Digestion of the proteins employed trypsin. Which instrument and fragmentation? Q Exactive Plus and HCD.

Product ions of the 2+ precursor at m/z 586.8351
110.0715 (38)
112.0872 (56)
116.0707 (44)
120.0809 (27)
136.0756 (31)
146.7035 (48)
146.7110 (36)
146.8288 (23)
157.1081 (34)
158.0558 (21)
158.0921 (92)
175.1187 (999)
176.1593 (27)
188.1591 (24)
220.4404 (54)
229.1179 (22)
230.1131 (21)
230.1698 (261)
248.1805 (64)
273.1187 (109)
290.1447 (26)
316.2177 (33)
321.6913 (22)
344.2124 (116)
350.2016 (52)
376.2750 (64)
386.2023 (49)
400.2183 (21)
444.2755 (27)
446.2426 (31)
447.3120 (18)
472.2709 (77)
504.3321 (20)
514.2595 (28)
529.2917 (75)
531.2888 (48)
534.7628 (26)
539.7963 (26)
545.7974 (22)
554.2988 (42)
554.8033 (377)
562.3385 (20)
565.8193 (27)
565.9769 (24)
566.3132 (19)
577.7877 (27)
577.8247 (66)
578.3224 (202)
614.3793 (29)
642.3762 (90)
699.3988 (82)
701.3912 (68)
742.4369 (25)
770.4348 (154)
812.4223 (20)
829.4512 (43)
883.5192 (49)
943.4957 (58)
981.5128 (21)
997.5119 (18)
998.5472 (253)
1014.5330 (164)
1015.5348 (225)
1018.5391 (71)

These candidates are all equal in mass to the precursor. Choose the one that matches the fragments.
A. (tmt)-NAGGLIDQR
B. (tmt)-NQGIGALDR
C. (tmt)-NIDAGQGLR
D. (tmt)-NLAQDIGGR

Candidate B, (tmt)-NQGIGALDR.

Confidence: 99%
Ion assignments:
  175.1187 y1 +R
  290.1447 y2 +D
  531.2888 y5 +GAL
  701.3912 y7 +GI
  829.4512 y8 +Q
  344.2124 b1 +(tmt)-N
  472.2709 b2 +Q
  529.2917 b3 +G
  642.3762 b4 +I
  699.3988 b5 +G
  770.4348 b6 +A
  883.5192 b7 +L
  998.5472 b8 +D
  157.1081 y1-18
  158.0921 y1-17
  273.1187 y2-17
  386.2023 y3-17
  514.2595 y5-17
  812.4223 y8-17
  981.5128 b8-17
  316.2177 a1
  444.2755 a2
  614.3793 a4
  742.4369 a6
  577.8247 parent-18^2
  578.3224 parent-17^2
  229.1179 internal LD
  112.0872 imm. R-17
  230.1698 tag ion